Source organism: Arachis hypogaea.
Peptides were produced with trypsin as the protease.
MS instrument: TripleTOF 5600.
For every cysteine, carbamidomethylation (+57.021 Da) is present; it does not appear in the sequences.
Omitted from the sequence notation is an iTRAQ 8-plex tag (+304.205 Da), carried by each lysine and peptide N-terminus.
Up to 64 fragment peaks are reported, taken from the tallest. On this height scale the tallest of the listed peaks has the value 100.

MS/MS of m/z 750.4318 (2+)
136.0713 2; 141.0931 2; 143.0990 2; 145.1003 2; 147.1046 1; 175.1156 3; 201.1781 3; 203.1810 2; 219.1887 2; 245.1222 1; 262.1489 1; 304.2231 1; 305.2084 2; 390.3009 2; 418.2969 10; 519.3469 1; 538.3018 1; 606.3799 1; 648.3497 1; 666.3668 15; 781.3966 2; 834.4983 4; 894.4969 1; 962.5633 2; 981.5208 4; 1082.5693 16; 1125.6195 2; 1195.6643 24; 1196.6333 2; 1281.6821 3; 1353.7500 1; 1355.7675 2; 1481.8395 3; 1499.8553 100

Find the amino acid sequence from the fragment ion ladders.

Neutral precursor mass: 1498.849 Da, from m/z 750.4318 at charge 2+.

y-ion ladder, read starting at the C-terminus, from H2O plus a proton (19.018):
y1 175.1156: +156.0978 = R
y2 262.1489: +87.0333 = S
y4 538.3018: +276.1529 = perhaps L/I + Y (order unknown)
y5 666.3668: +128.0650 = Q
y6 781.3966: +115.0298 = D
y8 981.5208: +200.1242 = perhaps L/I + S, or T + V (order unknown)
y9 1082.5693: +101.0485 = T
Intact peptide (MH+) less the final y ion: 417.29 = L/I with the terminal +304.21

With a proton (1.007) as the starting point, the b ladder from the N-terminus reads:
b1 418.2969: +417.2896 = L/I with the terminal +304.21
b2 519.3469: +101.0500 = T
b3 606.3799: +87.0330 = S
b5 834.4983: +228.1184 = perhaps D + L/I, or E + V (order unknown)
b6 962.5633: +128.0650 = Q
b7 1125.6195: +163.0562 = Y
Beyond the last b ion, up to the whole peptide (MH+, less water): 356.23 = a gap that this step does not resolve

Joining the ladders at b 606.3799 and y 781.3966: 113.09 = L/I
Joining the ladders at b 1125.6195 and y 262.1489: 113.10 = L/I

So the match is LTSLDQYISR, and its mass works out to 1498.830 Da. The masses do not tell L from I, so that choice is not read from the ladders.

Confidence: high
Peaks accounted for: 1499.8553 (precursor+) | 1082.5693 (y9+) | 666.3668 (y5+) | 418.2969 (b1+) | 981.5208 (y8+) | 834.4983 (b5+) | 175.1156 (y1+) | 962.5633 (b6+) | 781.3966 (y6+) | 1125.6195 (b7+) | 390.3009 (a1+) | 245.1222 (y2-NH3+) | 262.1489 (y2+) | 519.3469 (b2+) | 606.3799 (b3+) | 648.3497 (y5-H2O+) | 538.3018 (y4+)